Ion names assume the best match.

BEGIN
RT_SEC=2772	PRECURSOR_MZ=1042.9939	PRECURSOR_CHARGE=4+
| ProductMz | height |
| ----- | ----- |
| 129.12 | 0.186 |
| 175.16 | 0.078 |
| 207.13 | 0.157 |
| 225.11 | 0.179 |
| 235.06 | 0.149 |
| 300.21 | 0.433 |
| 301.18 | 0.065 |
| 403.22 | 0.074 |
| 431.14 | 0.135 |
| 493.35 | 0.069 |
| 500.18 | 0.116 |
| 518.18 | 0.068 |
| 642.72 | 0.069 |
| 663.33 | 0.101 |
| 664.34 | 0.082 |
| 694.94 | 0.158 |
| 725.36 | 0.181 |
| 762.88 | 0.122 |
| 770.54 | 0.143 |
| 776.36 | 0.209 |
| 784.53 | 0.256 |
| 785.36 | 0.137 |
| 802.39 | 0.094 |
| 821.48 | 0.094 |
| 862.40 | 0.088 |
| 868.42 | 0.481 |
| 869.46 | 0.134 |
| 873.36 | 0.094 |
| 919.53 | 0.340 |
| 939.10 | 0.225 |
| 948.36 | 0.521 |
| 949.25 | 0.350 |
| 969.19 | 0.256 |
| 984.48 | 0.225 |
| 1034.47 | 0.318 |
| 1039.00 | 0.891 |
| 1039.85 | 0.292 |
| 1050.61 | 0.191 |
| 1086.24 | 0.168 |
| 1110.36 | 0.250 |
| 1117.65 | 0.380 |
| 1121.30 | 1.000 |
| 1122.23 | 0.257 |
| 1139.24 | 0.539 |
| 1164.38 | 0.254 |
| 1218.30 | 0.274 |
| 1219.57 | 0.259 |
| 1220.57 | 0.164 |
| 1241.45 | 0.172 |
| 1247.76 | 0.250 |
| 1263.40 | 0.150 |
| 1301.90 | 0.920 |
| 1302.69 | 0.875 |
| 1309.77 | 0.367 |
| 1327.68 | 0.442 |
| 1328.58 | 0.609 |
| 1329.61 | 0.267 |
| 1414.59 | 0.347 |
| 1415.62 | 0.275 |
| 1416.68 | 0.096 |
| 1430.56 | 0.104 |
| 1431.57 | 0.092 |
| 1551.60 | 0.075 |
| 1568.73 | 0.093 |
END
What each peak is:
ion	m/z
y1+ +R	175.16
y6+	725.36
y12+	1327.68
y13+ +S	1414.59
y14+ +H	1551.60
y14++	776.36
y26++	1301.90
y31+++	1050.61
y33+++ +PN	1121.30
b3+ +(ac)-SLG	300.21
b4+ +M	431.14
b5+ +S	518.18
b14++	784.53
b18++	969.19
b26++	1309.77
b28+++ +HS	948.36
b2-H2O+	225.11
b5-H2O+	500.18
b6-H2O+	663.33
a4+	403.22
b16++ or y26+++	868.42
y18++ or b27+++	919.53
y13+ isotope	1415.62
Interpretation: (ac)-SLGMSYKPNPNAQHPASNPGLQAGSAHSPSTSMVSTAQYR
Confidence: 90%
Intensity explained: 43%
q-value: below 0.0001
Taxon: Xenopus laevis
Neutral mass: 4167.946 Da
Residues the ladder does not order: S1-G3, Y6-K7, P8-N9, P10-H14, P15-N18, P19-A26, P29-V34, S35-Y39

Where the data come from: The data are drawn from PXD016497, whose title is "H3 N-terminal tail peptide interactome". The biological source of the sample is Xenopus laevis. Conditions of this sample: material: egg extract; extract: biotinylated H3.3 N-terminal tail peptide pull-down, streptavidin beads. Digestion of the proteins employed trypsin. Setup: Orbitrap Fusion, HCD. Expect fragment mass errors of up to 0.5 m/z.